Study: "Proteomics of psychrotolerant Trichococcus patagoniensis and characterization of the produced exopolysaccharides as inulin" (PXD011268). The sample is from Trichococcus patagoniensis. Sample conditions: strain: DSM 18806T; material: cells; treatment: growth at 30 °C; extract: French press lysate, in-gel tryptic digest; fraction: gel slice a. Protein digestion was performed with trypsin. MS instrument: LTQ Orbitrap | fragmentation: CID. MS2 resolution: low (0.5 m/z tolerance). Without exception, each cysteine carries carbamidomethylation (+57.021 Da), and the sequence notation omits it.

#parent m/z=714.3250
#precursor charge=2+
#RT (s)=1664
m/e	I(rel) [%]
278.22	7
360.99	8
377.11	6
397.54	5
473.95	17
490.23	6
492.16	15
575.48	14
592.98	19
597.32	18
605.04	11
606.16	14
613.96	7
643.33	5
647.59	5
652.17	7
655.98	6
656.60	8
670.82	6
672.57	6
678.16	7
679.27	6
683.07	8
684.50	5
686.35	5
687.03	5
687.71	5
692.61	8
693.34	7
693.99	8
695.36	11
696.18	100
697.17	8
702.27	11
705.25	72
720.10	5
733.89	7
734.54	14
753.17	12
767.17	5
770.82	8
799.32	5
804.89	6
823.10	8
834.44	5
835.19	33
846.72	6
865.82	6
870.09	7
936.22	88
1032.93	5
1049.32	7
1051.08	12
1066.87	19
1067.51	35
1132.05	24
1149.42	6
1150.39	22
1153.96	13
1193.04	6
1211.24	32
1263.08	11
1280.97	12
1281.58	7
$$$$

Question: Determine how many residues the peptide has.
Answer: 13 amino acid residues.

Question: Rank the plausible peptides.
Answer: DTGSMTTEDLVMK (prob. 99%)

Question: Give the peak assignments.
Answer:
b4 360.99
y3 377.11
b5-H2O 473.95
y4 490.23
b5 492.16
b6 592.98
y11-H2O²⁺ 597.32
y5 605.04
y11²⁺ 606.16
y12²⁺ 656.60
b7 693.99
precursor-H2O²⁺ 705.25
b8 823.10
y7 835.19
y8 936.22
y9-H2O 1049.32
b10 1051.08
y9 1067.51
b11 1150.39
y11 1211.24

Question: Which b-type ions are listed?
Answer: b4, b5, b6, b7, b8, b10 and b11.

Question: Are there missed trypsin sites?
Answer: The peptide contains none.

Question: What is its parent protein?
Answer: PepF/M3 family oligoendopeptidase (C8U37_109111, A0A2T5IKJ4), residues 556 to 568.